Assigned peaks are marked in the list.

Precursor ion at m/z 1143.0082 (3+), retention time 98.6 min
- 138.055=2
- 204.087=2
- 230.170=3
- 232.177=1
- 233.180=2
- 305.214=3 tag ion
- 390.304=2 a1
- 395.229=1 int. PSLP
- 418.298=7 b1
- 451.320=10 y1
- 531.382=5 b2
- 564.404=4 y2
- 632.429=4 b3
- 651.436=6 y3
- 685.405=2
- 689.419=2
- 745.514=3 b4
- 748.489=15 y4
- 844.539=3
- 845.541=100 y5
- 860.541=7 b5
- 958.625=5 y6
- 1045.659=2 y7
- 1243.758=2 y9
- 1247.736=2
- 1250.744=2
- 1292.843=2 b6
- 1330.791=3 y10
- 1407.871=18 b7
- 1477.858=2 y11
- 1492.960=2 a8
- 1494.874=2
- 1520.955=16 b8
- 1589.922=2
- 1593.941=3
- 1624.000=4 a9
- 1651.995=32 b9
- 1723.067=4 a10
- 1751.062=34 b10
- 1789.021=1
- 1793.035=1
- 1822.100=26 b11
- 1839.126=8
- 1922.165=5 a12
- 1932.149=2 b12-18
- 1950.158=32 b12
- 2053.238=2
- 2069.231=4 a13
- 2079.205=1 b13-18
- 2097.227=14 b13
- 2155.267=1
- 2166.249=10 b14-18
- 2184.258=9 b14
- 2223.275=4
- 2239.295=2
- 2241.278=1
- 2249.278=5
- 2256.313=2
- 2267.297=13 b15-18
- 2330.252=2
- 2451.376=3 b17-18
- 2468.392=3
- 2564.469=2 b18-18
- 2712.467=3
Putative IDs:
* (+304.21)-LLTIDK(+304.21)DLMVAQFSTPSLPPSLK(+304.21), 0.99
Calculated mass: 3426.0029 Da | Precursor error: -0.0 ppm | Protein match: Acylamino-acid-releasing enzyme (Apeh, P13676)

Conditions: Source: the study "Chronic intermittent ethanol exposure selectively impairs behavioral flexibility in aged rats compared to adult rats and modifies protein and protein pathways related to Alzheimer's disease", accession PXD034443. The sample was obtained from Rattus norvegicus. Sample details: material: hippocampus; time: aged (70 weeks old at start); tmt mix: ethanol gavage and water gavage rats; fraction: 22. Protease for the digest: trypsin. The data come from Q Exactive HF.